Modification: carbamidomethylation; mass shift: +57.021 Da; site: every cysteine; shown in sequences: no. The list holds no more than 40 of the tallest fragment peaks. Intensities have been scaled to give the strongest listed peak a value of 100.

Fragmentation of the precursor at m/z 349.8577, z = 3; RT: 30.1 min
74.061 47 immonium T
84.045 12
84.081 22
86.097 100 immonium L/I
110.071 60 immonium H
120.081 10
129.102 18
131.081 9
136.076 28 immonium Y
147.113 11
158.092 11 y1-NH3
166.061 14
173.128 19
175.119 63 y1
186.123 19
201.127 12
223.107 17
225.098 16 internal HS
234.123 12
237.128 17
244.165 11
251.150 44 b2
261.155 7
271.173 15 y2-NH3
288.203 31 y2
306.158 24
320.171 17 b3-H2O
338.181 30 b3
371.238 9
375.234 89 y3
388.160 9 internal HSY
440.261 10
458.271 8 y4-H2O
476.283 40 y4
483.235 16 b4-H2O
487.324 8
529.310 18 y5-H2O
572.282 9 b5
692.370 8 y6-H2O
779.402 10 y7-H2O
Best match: LHSYATSIR [high]
PTMs: none | Chemical formula: C46H74N14O14 | Monoisotopic mass: 1046.5509 Da | Error: +0.4 ppm | Matched intensity: 72% | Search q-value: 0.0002 | Precursor neutral mass: 1046.551 Da

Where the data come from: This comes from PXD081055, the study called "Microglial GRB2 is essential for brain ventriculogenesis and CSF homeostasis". Source organism: Mus musculus. The sample: material: whole brain; genotype: microglia-specific Grb2 knockout (Cx3cr1-Cre Grb2 fl/fl); health: hydrocephalus. Peptides were produced with trypsin as the protease. Acquisition: HCD on Q Exactive Plus.